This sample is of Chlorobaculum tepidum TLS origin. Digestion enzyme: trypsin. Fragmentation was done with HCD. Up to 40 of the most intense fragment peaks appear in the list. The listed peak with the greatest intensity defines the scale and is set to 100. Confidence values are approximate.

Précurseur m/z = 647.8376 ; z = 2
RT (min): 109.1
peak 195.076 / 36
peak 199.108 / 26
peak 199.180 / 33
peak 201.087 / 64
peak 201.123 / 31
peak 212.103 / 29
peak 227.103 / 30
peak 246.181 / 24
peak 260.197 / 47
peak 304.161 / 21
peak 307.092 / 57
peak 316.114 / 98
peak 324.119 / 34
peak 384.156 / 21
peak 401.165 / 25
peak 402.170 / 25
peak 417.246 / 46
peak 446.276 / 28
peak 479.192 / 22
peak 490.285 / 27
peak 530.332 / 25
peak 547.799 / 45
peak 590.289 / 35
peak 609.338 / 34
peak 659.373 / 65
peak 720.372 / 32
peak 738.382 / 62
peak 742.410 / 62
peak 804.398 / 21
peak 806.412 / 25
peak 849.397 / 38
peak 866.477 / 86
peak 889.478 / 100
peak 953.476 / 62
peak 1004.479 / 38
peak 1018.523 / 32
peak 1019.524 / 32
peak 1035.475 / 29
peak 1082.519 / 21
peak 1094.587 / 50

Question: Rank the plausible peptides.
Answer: {"AEDLKEYWLK": "high"}

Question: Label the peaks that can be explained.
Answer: 260.20 y2; 446.28 y3; 609.34 y4; 738.38 y5; 866.48 y6; 490.29 y7^2; 1094.59 y8; 547.80 y8^2; 201.09 b2; 316.11 b3; 849.40 b7; 1035.48 b8; 720.37 y5-H2O; 479.19 internal EYW

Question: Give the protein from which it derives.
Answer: Uncharacterized protein (CT1900, Q8KB89), residues 291 to 300.

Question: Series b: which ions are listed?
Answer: b2, b3, b7 and b8.

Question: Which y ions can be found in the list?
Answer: y2, y3, y4, y5, y6, y7 and y8.